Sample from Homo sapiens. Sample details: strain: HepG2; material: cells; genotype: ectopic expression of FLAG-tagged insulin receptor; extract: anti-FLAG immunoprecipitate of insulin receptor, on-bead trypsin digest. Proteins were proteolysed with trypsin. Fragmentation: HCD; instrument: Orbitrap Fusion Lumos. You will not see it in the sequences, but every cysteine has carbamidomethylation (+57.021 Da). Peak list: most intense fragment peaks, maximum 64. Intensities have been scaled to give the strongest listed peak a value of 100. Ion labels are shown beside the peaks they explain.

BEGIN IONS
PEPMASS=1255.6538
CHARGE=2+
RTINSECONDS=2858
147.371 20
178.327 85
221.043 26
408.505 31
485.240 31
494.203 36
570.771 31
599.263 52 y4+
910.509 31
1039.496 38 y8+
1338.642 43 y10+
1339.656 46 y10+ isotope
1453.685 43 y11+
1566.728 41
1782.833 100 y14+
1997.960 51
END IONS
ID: VISTLTISEIDWLNLNVYTCR - 90%
Measured neutral mass: 2509.293 Da | Residues whose order the peaks leave open: V1-I7, S8-I10, W12-L13, N14-V17, Y18-R21